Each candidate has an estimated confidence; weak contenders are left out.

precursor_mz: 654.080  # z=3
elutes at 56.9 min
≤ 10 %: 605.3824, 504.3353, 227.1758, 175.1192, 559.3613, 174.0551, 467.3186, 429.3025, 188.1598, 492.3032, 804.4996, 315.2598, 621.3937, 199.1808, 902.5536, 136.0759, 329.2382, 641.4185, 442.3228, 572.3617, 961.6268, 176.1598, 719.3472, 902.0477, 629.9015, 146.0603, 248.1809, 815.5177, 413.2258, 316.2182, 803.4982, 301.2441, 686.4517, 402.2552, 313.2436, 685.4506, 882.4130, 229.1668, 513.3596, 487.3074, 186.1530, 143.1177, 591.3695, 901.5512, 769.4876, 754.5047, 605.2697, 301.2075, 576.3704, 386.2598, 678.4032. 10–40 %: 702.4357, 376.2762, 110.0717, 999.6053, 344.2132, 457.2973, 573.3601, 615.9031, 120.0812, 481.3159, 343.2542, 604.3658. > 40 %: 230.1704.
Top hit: (tmt)-NLFK(tmt)PSLPTQK(tmt), 0.99
Elemental formula: C83[13C]12H157N18[15N]3O22 | Calculated mass: 1959.2126 Da | Intensity explained: 58% | Cleavages seen: 10 of 10 | Source protein: GDH/6PGL endoplasmic bifunctional protein (H6pd, Q8CFX1) | Protein's organism: Mus musculus | Neutral mass: 1959.218 Da | Residues the ladder does not order: none
Fragment assignments: y1 (376.28) | y2 (504.34) | y3 (605.38) | y4 (702.44) | y5 (815.52) | y6 (902.55) | y7 (999.61) | b1 (344.21) | b2 (457.30) | b3 (604.37) | b4 (961.63) | b4++ (481.32) | b6++ (573.36) | b7++ (629.90) | y2-NH3 (487.31) | b7-NH3++ (621.39) | a1 (316.22) | a2 (429.30) | a3 (576.37) | immonium F (120.08) | whole tag (230.17)

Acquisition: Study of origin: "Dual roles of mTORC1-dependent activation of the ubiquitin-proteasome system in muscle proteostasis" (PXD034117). This sample is of Mus musculus origin. The sample: material: skeletal muscle. The digest was prepared with trypsin. Instrument of acquisition: Q Exactive HF.